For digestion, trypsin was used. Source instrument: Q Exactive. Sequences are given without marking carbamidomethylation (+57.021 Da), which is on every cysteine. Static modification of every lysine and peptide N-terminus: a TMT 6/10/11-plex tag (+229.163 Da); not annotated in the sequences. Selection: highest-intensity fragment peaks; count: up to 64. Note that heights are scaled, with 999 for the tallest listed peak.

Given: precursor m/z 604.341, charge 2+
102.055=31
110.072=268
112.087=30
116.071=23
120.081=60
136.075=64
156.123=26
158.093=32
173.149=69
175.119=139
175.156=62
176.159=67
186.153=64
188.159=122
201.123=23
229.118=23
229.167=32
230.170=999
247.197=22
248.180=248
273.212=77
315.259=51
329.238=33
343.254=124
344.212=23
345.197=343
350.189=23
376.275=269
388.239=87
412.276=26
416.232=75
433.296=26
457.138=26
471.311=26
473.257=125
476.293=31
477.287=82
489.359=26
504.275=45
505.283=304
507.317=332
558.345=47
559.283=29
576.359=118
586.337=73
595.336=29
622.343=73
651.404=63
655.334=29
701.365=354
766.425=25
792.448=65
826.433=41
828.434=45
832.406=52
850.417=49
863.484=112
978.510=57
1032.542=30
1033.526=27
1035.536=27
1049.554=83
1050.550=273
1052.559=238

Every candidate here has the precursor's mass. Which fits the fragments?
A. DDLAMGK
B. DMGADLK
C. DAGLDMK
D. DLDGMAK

The peptide is DAGLDMK (C).

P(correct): 0.99
Peak assignments: 230.170 -> intact tag, 345.197 -> b1, 376.275 -> y1, 388.239 -> a2, 416.232 -> b2, 473.257 -> b3, 507.317 -> y2, 558.345 -> a4, 586.337 -> b4, 595.336 -> parent-18(2+), 622.343 -> y3, 701.365 -> b5, 792.448 -> y5, 832.406 -> b6, 863.484 -> y6